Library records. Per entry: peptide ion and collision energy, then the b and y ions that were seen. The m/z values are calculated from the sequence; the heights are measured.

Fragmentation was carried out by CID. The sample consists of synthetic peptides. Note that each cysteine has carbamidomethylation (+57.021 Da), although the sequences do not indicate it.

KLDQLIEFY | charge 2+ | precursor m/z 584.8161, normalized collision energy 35
[182.081,34.0][y1+] [242.186,8.0][b2+] [243.140,2.0][b4++] [329.150,68.0][y2+] [356.224,4.0][b6++] [357.213,6.0][b3+] [420.745,2.0][b7++] [458.192,33.0][y3+] [485.272,27.0][b4+] [494.279,51.0][b8++]
[571.276,17.0][y4+] [598.356,20.0][b5+] [684.360,15.0][y5+] [711.440,100.0][b6+] [812.419,8.0][y6+] [840.483,88.0][b7+] [927.446,12.0][y7+] [987.551,84.0][b8+]

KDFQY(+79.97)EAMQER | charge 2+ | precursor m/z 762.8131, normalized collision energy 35
[244.129,13.0][b2+] [304.162,16.0][y2+] [391.198,16.0][b3+] [432.220,39.0][y3+] [481.686,1.0][b7++] [503.689,5.0][y7++] [519.256,11.0][b4+] [547.207,4.0][b8++] [563.261,48.0][y4+] [567.718,5.0][y8++]
[611.236,4.0][b9++] [634.298,85.0][y5+] [641.252,21.0][y9++] [675.757,2.0][b10++] [698.766,18.0][y10++] [891.328,27.0][b6+] [962.366,24.0][b7+] [1006.370,100.0][y7+] [1093.406,38.0][b8+] [1134.429,11.0][y8+]
[1221.465,16.0][b9+] [1281.497,100.0][y9+] [1350.507,22.0][b10+] [1396.524,75.0][y10+]

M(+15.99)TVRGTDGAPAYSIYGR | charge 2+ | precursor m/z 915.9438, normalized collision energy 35
[777.356,55.0][b7+] [926.473,5.0][y8+] [1054.532,100.0][y10+] [1327.628,5.0][y13+]

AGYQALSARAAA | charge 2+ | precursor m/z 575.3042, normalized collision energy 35
[232.129,2.0][y3+] [292.129,5.0][b3+] [388.230,8.0][y4+] [420.188,6.0][b4+] [429.743,4.0][y9++] [459.267,13.0][y5+] [491.225,10.0][b5+] [495.262,36.0][b10++] [511.275,10.0][y10++] [530.780,100.0][b11++]
[539.786,14.0][y11++] [546.299,31.0][y6+] [604.309,12.0][b6+] [659.383,12.0][y7+] [691.341,6.0][b7+] [730.421,12.0][y8+] [762.378,7.0][b8+] [858.479,3.0][y9+] [918.479,8.0][b9+] [989.516,11.0][b10+]

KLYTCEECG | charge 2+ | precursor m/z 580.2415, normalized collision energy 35
[236.070,19.0][y2+] [242.186,5.0][b2+] [365.113,5.0][y3+] [405.250,27.0][b3+] [462.710,16.0][b7++] [494.155,9.0][y4+] [506.297,17.0][b4+] [542.726,100.0][b8++] [654.186,13.0][y5+] [666.328,15.0][b5+]
[755.233,34.0][y6+] [795.371,23.0][b6+] [918.297,9.0][y7+] [924.413,49.0][b7+]